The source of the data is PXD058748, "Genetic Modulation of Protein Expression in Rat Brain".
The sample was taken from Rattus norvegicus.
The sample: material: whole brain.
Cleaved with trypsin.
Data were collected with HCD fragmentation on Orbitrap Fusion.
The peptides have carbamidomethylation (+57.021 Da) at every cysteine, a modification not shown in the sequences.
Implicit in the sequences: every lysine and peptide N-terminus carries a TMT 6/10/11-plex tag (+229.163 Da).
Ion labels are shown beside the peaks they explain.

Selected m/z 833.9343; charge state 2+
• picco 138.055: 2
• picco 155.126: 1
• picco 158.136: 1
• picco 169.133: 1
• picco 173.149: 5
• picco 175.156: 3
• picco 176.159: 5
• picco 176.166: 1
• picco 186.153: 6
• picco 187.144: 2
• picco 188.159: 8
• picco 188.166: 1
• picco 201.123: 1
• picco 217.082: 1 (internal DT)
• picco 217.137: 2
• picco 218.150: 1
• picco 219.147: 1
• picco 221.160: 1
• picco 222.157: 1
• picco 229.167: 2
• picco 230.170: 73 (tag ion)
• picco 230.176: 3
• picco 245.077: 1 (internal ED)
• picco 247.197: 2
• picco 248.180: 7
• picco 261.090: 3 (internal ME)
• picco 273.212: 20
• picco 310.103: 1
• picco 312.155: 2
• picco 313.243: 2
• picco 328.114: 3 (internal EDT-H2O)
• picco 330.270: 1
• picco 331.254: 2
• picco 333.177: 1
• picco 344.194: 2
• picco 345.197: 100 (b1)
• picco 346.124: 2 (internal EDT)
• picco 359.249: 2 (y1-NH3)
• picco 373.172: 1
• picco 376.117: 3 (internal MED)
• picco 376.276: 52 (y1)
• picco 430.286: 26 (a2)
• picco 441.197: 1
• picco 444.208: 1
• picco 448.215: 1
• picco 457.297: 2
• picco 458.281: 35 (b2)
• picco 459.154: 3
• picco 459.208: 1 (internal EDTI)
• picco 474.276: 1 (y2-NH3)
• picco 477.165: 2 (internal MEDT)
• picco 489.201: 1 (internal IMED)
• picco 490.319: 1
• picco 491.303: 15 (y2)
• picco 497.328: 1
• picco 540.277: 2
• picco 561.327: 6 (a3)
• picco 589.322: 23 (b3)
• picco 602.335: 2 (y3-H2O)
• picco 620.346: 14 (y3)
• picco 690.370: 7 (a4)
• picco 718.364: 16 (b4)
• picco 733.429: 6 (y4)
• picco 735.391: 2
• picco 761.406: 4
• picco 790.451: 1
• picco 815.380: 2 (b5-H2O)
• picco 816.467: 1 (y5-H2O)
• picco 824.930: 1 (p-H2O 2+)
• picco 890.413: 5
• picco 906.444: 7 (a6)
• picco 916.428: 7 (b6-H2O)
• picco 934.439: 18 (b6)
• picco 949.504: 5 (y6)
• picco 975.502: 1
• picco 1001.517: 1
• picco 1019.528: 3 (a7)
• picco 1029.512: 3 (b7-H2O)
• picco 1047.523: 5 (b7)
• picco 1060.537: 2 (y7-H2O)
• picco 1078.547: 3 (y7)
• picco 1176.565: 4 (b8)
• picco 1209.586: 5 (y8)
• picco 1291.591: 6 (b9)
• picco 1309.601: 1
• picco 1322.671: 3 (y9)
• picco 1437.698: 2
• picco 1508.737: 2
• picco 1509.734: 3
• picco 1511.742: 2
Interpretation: DIMEDTIEDK
Match probability: 0.99
PTMs: only the fixed ones
Chemical formula: C65[13C]8H121N13[15N]2O26S
Calculated mass: 1665.8537 Da
Precursor error: +0.2 ppm
Cleavages seen: 8 of 9
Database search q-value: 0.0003
Protein: Syntaxin-binding protein 1 (Stxbp1, P61765)